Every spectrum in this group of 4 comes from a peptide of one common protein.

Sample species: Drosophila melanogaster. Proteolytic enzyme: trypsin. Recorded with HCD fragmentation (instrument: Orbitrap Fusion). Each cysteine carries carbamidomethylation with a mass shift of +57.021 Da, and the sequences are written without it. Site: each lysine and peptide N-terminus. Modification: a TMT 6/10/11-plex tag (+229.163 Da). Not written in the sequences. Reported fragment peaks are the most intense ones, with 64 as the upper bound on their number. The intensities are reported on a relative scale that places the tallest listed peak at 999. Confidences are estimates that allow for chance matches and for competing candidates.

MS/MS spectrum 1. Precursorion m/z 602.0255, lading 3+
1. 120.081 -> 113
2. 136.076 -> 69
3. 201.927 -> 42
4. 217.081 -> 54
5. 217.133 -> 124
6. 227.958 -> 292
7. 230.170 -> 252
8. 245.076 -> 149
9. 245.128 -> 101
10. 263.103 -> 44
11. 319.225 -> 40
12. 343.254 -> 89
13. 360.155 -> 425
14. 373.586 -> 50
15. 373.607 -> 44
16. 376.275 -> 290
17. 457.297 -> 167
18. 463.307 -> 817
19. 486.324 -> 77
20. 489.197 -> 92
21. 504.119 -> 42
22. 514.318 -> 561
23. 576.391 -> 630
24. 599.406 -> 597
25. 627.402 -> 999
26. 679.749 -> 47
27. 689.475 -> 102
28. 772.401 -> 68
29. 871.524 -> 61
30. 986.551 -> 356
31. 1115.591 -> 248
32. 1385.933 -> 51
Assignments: 376.275 -> y1 +K; 463.307 -> y2 +S; 576.391 -> y3 +L; 689.475 -> y4 +L; 343.254 -> b1 +L; 457.297 -> b2 +N; 514.318 -> b3 +G; 627.402 -> b4 +L; 871.524 -> b6 +PF; 986.551 -> b7 +D; 1115.591 -> b8 +E; 486.324 -> a3; 599.406 -> a4; 217.081 -> DE-CO internal; 217.133 -> PF-CO internal; 245.076 -> DE internal; 245.128 -> PF internal; 263.103 -> FD internal; 360.155 -> PFD internal; 489.197 -> PFDE internal; 120.081 -> imm. F; 230.170 -> whole tag
Top candidate: LNGLPFDELLSK
Match probability: 0.99
Other candidates: none in contention

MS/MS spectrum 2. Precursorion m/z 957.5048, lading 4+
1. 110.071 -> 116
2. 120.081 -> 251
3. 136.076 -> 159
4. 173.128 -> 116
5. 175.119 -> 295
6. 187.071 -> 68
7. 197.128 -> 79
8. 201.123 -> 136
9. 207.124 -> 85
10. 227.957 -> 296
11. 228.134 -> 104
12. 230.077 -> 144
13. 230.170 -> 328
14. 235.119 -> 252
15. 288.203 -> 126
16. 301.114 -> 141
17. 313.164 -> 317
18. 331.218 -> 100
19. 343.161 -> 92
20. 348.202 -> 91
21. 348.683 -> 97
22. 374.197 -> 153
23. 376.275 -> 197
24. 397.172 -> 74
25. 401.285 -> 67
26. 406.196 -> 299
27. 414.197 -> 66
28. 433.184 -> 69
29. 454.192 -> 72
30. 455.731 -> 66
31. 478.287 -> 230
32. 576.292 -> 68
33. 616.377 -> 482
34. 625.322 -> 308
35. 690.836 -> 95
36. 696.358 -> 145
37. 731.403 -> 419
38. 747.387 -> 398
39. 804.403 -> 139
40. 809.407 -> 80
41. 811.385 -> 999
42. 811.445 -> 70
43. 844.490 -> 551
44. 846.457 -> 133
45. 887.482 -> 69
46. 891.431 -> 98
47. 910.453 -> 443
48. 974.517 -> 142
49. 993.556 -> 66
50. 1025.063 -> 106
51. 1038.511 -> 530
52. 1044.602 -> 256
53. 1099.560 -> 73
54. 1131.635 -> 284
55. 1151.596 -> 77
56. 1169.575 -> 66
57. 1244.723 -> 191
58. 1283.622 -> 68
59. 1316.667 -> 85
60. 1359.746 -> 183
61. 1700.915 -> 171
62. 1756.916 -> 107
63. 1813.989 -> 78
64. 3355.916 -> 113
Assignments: 175.119 -> y1 +R; 288.203 -> y2 +L; 401.285 -> y3 +L; 616.377 -> y5 +NT; 731.403 -> y6 +D; 844.490 -> y7 +L; 1044.602 -> y9 +SL; 1131.635 -> y10 +S; 1244.723 -> y11 +L; 1359.746 -> y12 +D; 1700.915 -> y15 +NNL; 1813.989 -> y16 +I; 331.218 -> b1 +T; 478.287 -> b2 +F; 625.322 -> b3 +M[Oxidation]; 696.358 -> b4 +A; 811.385 -> b5 +D; 910.453 -> b6 +V; 1038.511 -> b7 +Q; 1151.596 -> b8 +I; 747.387 -> b5-CH4SO; 846.457 -> b6-CH4SO; 974.517 -> b7-CH4SO; 1316.667 -> b10-CH4SO; 1169.575 -> b19-NH3^2; 1283.622 -> b21-NH3^2; 173.128 -> LS-CO internal; 187.071 -> AD internal; 201.123 -> LS internal; 207.124 -> PH-CO internal; 228.134 -> VQ internal; 230.077 -> ND internal; 235.119 -> PH internal; 301.114 -> NDA internal; 343.161 -> DVQ internal; 348.202 -> PHI internal; 414.197 -> ADVQ internal; 576.292 -> PHINN internal; 110.071 -> imm. H; 120.081 -> imm. F; 230.170 -> whole tag
Top candidate: TFM[Oxidation]ADVQINDALQSPHINNLDLSSLLDNTLLR
Match probability: 0.99
Other candidates: none in contention

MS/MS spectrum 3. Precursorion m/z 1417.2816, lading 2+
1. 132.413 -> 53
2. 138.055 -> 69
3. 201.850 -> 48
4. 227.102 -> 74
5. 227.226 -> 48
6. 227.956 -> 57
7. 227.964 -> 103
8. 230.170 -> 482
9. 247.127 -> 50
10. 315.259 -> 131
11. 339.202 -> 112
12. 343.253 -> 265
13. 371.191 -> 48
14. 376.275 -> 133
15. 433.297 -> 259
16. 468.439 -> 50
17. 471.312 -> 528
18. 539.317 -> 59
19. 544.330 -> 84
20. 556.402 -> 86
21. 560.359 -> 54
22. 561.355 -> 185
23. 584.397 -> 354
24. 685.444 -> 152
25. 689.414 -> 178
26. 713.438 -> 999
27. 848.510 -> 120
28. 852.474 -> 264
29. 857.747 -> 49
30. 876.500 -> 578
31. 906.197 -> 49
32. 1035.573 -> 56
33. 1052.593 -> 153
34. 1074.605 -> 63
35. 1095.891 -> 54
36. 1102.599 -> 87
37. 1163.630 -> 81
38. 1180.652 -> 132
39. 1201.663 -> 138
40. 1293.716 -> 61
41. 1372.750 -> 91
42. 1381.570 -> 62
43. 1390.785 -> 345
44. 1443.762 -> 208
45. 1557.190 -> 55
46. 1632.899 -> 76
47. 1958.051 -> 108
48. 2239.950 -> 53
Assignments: 376.275 -> y1 +K; 433.297 -> y2 +G; 561.355 -> y3 +Q; 689.414 -> y4 +Q; 852.474 -> y5 +Y; 1052.593 -> y7 +SI; 1180.652 -> y8 +Q; 1390.785 -> y10 +PI; 1632.899 -> y13 +NGA; 1958.051 -> y16 +PEV; 343.253 -> b1 +L; 471.312 -> b2 +Q; 584.397 -> b3 +L; 713.438 -> b4 +E; 876.500 -> b5 +Y; 1102.599 -> b7 +PE; 1201.663 -> b8 +V; 1443.762 -> b11 +NGA; 544.330 -> y3-NH3; 1035.573 -> y7-NH3; 1163.630 -> y8-NH3; 315.259 -> a1; 556.402 -> a3; 685.444 -> a4; 848.510 -> a5; 1074.605 -> a7; 227.102 -> PE internal; 339.202 -> PIQ internal; 371.191 -> QLE internal; 539.317 -> PIQSI internal; 230.170 -> whole tag
Top candidate: LQLEYPEVNGAPIQSIYQQGK
Match probability: 0.99
Other candidates: none in contention

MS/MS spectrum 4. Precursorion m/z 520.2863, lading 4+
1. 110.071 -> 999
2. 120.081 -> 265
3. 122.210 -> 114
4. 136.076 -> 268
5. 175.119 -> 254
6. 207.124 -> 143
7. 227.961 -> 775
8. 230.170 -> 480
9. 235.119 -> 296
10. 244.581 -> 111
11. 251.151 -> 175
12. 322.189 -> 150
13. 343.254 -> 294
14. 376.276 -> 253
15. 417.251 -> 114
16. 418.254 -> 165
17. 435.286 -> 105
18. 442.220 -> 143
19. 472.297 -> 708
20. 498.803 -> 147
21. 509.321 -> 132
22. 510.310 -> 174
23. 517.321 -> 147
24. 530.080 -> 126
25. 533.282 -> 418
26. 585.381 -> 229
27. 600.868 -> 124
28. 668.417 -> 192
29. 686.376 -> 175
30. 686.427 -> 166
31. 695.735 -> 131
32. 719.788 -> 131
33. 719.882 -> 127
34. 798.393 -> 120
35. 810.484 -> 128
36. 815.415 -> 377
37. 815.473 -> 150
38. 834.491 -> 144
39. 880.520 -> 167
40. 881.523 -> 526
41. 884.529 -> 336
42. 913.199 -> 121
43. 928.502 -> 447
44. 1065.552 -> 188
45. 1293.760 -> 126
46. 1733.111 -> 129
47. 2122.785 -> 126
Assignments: 175.119 -> y1 +R; 322.189 -> y2 +F; 686.376 -> y5 +NLH; 815.415 -> y6 +E; 928.502 -> y7 +L; 1065.552 -> y8 +H; 533.282 -> y8^2; 343.254 -> b1 +L; 472.297 -> b2 +E; 585.381 -> b3 +L; 686.427 -> b4 +T; 815.473 -> b5 +E; 442.220 -> y3-NH3; 798.393 -> y6-NH3; 668.417 -> b4-H2O; 207.124 -> PH-CO internal; 235.119 -> PH internal; 251.151 -> HL internal; 110.071 -> imm. H; 120.081 -> imm. F; 230.170 -> whole tag
Top candidate: LELTETPHLENLHFR
Match probability: 0.99
Other candidates: none in contention

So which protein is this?
Female sterile (1) M3 (fs(1)M3, Q9W451).